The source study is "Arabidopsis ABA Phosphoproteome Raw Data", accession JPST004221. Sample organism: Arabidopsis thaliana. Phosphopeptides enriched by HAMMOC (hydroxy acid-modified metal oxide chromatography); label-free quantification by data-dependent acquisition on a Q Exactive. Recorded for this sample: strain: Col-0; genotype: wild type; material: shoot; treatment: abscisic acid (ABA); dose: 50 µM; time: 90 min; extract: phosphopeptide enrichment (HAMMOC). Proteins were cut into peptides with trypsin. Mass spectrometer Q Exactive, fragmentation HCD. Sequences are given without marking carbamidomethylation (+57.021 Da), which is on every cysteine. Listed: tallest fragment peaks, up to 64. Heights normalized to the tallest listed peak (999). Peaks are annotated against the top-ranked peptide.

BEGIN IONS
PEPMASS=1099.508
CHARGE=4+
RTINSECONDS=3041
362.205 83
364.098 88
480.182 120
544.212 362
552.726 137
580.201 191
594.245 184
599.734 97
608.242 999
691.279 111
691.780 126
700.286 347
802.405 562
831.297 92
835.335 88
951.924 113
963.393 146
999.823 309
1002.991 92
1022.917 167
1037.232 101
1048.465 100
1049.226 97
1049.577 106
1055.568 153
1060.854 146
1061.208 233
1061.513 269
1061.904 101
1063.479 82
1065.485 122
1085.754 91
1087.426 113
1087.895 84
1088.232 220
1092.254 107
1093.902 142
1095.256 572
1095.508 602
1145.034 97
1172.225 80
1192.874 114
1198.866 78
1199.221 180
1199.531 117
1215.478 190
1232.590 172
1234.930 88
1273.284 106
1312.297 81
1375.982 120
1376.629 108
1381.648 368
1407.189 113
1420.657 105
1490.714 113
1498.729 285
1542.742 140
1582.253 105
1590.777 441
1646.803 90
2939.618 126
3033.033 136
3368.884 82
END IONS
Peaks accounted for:
mz,ion
362.21,y3
480.18,b8++
544.21,b9++
580.20,b5
599.73,b10-NH3++
608.24,b10++
691.28,b12-H2O++
691.78,b12-NH3++
700.29,b12++
802.41,y7
831.30,b7
1060.85,y29+++
1087.43,b9
1095.26,parent-NH3++++
1095.51,parent-NH3++++ iso1
1215.48,b10
1232.59,y11
1381.65,y37+++
1498.73,y27++
1582.25,y29-NH3++
1590.78,y29++
Match: HDPDDNHQQQPSPSSSSSLFSLHQHQQLSQSQPQSQSQK (prob. 90%)
Molecular formula: C181H276N60O69; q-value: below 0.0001; Precursor neutral mass: 4394.003 Da; Residues whose order the peaks leave open: H1-D2, P3-D5, N6-H7, P11-S12, P13-L28, S29-Q32, P33-Q36, S37-K39